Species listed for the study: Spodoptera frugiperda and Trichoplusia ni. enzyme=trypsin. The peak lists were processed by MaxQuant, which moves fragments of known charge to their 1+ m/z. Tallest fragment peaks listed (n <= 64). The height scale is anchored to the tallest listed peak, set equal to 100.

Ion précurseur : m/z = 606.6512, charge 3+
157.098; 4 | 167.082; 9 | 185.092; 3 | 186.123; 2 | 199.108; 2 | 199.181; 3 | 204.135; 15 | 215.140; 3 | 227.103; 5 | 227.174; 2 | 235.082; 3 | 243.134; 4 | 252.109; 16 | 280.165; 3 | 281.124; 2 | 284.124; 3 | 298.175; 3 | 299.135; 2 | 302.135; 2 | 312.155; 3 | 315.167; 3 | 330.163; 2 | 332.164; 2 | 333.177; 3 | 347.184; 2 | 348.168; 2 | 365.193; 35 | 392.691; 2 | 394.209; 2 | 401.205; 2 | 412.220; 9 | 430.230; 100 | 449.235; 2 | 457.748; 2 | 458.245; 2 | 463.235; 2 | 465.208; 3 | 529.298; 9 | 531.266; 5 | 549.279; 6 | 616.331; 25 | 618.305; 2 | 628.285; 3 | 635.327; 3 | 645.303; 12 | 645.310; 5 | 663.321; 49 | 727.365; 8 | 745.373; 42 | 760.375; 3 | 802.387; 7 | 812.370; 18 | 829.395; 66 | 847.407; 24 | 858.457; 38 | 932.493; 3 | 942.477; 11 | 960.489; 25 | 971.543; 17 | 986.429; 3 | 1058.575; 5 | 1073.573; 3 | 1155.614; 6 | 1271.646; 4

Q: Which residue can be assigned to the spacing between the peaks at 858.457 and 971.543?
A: Gap of 113.086 observed, consistent with residue mass 113.084 for leucine or isoleucine (L/I).

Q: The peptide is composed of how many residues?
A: The peptide is 17 residues long.

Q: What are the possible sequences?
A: NHLPSNPSLLESVPEGK, 98%

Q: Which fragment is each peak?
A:
internal PS-CO 157.098
internal PS-H2O 167.082
internal PS 185.092
y2-H2O 186.123
internal PE-CO 199.108
internal LL-CO 199.181
y2 204.135
internal LE-CO 215.140
internal PE 227.103
internal LL 227.174
b2-NH3 235.082
internal LE 243.134
b2 252.109
internal LPS-H2O 280.165
internal PSN-H2O 281.124
internal PEG 284.124
internal LPS 298.175
internal PSN 299.135
y3-H2O 315.167
b6 2+ 332.164
y3 333.177
b3-H2O 347.184
b3-NH3 348.168
b3 365.193
y4-H2O 412.220
y4 430.230
y5 529.298
b5-H2O 531.266
b5 549.279
y6 616.331
a6 635.327
b6-H2O 645.310
b6 663.321
y7-H2O 727.365
y7 745.373
b7 760.375
b8-H2O 829.395
b8 847.407
y8 858.457
a9 932.493
b9-H2O 942.477
b9 960.489
y9 971.543
y10 1058.575
b10 1073.573
b12-H2O 1271.646

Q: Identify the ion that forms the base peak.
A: m/z 430.230 is labelled y4, which refers to the last 4 residues (PEGK), charge 1+.